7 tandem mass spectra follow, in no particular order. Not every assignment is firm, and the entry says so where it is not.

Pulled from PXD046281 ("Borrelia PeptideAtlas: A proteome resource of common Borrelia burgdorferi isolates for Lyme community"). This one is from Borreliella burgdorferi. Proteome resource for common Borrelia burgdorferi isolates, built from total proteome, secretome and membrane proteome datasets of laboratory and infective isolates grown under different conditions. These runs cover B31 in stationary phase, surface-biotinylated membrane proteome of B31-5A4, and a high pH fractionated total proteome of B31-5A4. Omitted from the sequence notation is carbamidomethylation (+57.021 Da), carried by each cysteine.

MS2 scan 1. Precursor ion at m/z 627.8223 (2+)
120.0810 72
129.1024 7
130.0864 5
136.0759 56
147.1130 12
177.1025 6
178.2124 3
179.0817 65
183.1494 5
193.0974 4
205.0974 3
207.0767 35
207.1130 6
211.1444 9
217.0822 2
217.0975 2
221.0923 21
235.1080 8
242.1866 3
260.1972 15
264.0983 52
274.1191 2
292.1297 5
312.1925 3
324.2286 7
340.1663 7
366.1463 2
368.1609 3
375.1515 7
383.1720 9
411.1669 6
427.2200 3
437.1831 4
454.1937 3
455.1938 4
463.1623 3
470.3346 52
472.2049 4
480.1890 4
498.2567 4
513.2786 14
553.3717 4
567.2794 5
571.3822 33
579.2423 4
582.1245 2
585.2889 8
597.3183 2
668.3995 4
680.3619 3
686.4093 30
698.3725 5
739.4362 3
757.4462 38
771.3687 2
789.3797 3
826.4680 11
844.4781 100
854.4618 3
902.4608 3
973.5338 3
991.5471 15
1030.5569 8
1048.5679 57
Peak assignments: y1 +K = 147.1130, y2 +I = 260.1972, y4 +PI = 470.3346, y5 +T = 571.3822, y6 +D = 686.4093, y7 +A = 757.4462, y8 +S = 844.4781, y9 +F = 991.5471, y10 +G = 1048.5679, y1-H2O = 129.1024, y1-NH3 = 130.0864, y2-H2O = 242.1866, y5-H2O = 553.3717, y6-H2O = 668.3995, y7-H2O = 739.4362, y8-H2O = 826.4680, y9-H2O = 973.5338, y10-H2O = 1030.5569, a2 = 235.1080, int. GF-CO = 177.1025, int. PI-CO = 183.1494, int. GF = 205.0974, int. PI = 211.1444, int. DT = 217.0822, int. GFS-H2O = 274.1191, int. GFS = 292.1297, int. TPI = 312.1925, int. PII = 324.2286, int. SADT = 375.1515, int. DTPI = 427.2200, imm. F = 120.0810, imm. Y = 136.0759
Best candidate: [Acetyl]-YGFSADTPIIK picked at isotope +1
Match probability: 90%
Alternative assignments: n/a
Monoisotopic mass: 1252.6340 Da

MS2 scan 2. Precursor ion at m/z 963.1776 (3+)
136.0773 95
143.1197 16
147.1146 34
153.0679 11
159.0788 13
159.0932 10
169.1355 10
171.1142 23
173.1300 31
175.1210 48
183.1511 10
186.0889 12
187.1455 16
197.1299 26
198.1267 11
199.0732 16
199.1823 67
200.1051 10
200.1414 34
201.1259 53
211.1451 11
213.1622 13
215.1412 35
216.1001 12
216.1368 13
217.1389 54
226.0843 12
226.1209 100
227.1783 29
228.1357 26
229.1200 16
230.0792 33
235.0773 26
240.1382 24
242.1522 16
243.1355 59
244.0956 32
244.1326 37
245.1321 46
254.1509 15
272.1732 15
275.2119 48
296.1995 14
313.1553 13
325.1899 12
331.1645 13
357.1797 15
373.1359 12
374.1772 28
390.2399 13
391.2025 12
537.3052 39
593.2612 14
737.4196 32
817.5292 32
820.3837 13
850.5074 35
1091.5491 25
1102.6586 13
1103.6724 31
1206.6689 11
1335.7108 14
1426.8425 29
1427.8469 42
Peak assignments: y1 +K = 147.1146, y2 +K = 275.2119, y3 +D = 390.2399, y4 +F = 537.3052, y6 +SI = 737.4196, y7 +L = 850.5074, y10 +NEI = 1206.6689, y11 +E = 1335.7108, b2 +SK = 216.1368, b3 +D = 331.1645, b5 +FD = 593.2612, b7 +NL = 820.3837, b10 +LTG = 1091.5491, b2-H2O = 198.1267, b3-H2O = 313.1553
Best candidate: SKDFDNLLTGISM[Oxidation]IENEILSIFDKK picked at isotope +1
Match probability: 98%
Alternative assignments: n/a
Monoisotopic mass: 2885.4732 Da

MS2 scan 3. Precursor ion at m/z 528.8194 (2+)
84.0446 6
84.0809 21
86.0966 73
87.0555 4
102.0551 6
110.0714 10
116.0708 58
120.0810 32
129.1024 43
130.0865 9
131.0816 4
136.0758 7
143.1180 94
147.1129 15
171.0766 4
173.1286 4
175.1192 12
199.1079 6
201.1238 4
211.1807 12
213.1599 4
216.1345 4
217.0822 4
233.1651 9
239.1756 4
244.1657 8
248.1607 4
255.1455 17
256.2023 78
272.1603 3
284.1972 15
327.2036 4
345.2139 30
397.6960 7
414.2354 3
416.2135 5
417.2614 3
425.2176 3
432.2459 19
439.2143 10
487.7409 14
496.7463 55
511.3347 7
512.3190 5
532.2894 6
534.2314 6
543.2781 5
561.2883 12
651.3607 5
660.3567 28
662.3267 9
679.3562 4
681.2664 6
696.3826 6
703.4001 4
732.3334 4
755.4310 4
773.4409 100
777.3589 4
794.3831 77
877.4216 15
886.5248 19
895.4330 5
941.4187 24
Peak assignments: y4 = 432.2459, y6 +DI = 660.3567, y7 +L = 773.4409, y8 +I = 886.5248, b2 +[Acetyl]-KI = 284.1972, y4-H2O = 414.2354, y7-H2O = 755.4310, a1 = 143.1180, a2 = 256.2023, imm. K-NH3 = 84.0809, imm. L/I = 86.0966
Best candidate: [Acetyl]-KILDIKGID
Match probability: 55%
Alternative assignments: K[Acetyl]ILDIKGID (45%)
Same sequence; the site is what is uncertain.

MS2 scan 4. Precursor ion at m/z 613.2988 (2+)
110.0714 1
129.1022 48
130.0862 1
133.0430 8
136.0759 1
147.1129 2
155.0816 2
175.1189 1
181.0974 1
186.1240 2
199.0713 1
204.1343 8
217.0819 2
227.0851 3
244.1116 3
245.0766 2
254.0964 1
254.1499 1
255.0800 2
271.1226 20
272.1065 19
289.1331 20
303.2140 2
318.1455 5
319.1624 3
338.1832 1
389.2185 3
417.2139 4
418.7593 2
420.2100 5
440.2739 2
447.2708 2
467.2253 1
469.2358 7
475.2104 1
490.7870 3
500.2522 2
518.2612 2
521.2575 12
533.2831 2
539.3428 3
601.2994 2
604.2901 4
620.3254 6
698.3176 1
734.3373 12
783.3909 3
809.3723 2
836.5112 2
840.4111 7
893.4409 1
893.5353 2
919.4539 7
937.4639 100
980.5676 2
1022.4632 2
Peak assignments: no assignments
Best candidate: unassigned

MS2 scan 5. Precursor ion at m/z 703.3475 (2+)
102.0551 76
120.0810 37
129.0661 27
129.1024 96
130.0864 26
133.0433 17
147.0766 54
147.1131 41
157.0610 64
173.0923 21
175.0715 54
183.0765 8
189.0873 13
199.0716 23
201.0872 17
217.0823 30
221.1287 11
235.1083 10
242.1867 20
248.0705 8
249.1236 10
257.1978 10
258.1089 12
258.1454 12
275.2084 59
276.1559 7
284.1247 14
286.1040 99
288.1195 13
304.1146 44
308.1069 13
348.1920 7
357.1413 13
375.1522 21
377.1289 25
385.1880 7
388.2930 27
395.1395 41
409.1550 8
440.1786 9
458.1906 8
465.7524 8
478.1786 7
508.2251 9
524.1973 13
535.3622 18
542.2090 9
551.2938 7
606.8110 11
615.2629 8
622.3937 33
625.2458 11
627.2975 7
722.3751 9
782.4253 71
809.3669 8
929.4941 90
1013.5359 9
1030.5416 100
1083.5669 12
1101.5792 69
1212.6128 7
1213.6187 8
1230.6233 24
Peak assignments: y1 +K = 147.1131, y2 +K = 275.2084, y3 +L = 388.2930, y4 +F = 535.3622, y5 +S = 622.3937, y6 +C = 782.4253, y7 +F = 929.4941, y8 +T = 1030.5416, y9 +A = 1101.5792, y9++ = 551.2938, y10 +E = 1230.6233, b2 +SS = 175.0715, b3 +E = 304.1146, b4 +A = 375.1522, y1-H2O = 129.1024, y1-NH3 = 130.0864, y2-H2O = 257.1978, y9-H2O = 1083.5669, y10-H2O = 1212.6128, y10-H2O++ = 606.8110, b2-H2O = 157.0610, b3-H2O = 286.1040, b4-H2O = 357.1413, b5-H2O = 458.1906, a2 = 147.0766, int. AT = 173.0923, int. EA-H2O = 183.0765, int. SE-CO = 189.0873, int. SE-H2O = 199.0716, int. EA = 201.0872, int. SE = 217.0823, int. TF-CO = 221.1287, int. SF = 235.1083, int. LK = 242.1867, int. CS = 248.0705, int. TF = 249.1236, int. SEA = 288.1195, int. FC = 308.1069, int. SFL = 348.1920, int. FCS-H2O = 377.1289, int. FCS = 395.1395, int. TFC = 409.1550, int. CSFL = 508.2251, int. FCSF = 542.2090, imm. E = 102.0551, imm. F = 120.0810, imm. C(cam) = 133.0433, y10-H2O iso1 = 1213.6187
Best candidate: SSEATFCSFLKK picked at isotope +1
Match probability: 99%
Alternative assignments: n/a
Monoisotopic mass: 1403.6755 Da

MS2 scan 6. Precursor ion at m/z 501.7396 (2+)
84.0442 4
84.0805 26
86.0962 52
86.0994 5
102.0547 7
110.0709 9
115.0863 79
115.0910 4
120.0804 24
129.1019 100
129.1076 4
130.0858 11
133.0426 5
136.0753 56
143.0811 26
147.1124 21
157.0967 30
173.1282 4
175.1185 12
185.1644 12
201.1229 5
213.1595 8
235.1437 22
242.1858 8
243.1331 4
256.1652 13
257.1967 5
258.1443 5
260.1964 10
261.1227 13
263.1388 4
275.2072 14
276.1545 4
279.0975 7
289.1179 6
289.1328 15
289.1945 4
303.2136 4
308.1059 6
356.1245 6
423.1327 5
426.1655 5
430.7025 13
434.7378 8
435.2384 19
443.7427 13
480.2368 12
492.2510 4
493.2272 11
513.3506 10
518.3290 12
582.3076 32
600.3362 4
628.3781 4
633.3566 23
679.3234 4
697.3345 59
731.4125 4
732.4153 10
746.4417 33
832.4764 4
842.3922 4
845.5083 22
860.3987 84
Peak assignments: y1 +K = 147.1124, y2 +K = 275.2072, y3 +C = 435.2384, y4 +F = 582.3076, y5 +D = 697.3345, y6 +Y = 860.3987, y6++ = 430.7025, y1-H2O = 129.1019, y1-NH3 = 130.0858, y2-H2O = 257.1967, y5-H2O = 679.3234, y6-H2O = 842.3922, int. DFC = 423.1327, int. YDF = 426.1655, imm. K-NH3 = 84.0805, imm. F = 120.0804, imm. C(cam) = 133.0426, imm. Y = 136.0753
Best candidate: [Acetyl]-VYDFCKK picked at isotope +1
Match probability: 90%
Alternative assignments: n/a
Monoisotopic mass: 1000.4688 Da

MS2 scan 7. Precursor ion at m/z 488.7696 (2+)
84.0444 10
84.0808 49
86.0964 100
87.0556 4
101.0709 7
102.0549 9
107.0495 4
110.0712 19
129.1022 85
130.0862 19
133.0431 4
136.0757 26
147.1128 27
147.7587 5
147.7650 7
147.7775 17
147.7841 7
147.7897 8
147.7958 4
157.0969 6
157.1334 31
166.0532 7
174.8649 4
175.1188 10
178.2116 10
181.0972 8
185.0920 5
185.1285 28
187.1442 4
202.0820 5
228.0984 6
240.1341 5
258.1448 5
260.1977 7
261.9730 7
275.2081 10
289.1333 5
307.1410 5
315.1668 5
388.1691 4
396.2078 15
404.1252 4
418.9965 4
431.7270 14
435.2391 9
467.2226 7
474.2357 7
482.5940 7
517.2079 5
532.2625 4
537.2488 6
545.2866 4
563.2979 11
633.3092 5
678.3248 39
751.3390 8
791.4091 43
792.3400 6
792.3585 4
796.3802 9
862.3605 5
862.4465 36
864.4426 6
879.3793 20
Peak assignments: y1 +K = 147.1128, y2 +K = 275.2081, y3 +C = 435.2391, y4 +Q = 563.2979, y5 +D = 678.3248, y6 +I = 791.4091, y6++ = 396.2078, y7 +A = 862.4465, y7++ = 431.7270, b2 +IA = 185.1285, y1-H2O = 129.1022, y1-NH3 = 130.0862, y4-H2O = 545.2866, a2 = 157.1334, int. CK = 289.1333, int. DQC = 404.1252, int. IDQC = 517.2079, imm. Q-NH3 = 84.0444, imm. K-NH3 = 84.0808, imm. L/I = 86.0964, imm. Q = 101.0709, imm. C(cam) = 133.0431
Best candidate: IAIDQCKK picked at isotope +1
Match probability: 99%
Alternative assignments: n/a
Monoisotopic mass: 974.5219 Da